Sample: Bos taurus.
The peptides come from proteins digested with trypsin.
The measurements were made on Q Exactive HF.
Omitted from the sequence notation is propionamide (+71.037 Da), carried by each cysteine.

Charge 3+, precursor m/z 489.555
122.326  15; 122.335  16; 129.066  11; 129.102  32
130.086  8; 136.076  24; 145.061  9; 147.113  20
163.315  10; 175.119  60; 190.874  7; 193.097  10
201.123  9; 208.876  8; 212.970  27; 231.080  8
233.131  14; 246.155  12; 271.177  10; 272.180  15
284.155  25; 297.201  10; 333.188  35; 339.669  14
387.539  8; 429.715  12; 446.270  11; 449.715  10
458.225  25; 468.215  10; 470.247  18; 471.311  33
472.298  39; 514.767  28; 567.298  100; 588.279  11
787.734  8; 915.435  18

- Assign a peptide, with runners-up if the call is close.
  GSM[Oxidation]M[Oxidation]IGYQPHGTR [high, 99%]

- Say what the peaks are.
  567.298 = y(5) | 175.119 = y(1) | 333.188 = y(3) | 514.767 = y(9)++ | 284.155 = y(5)++ | 458.225 = y(8)++ | 136.076 = imm Y | 470.247 = y(4) | 915.435 = y(8) | 339.669 = y(6)-NH3++ | 429.715 = y(7)++ | 588.279 = y(10)++ | 449.715 = y(8)-NH3++ | 145.061 = b(2)

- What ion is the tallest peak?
  Peak m/z 567.298 -> y(5): the last 5 residues (PHGTR), charge 1+.

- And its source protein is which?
  Cysteine sulfinic acid decarboxylase (CSAD, A0AAA9T8U5), residues 469 to 481.

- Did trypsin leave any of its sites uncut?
  Missed sites: 0.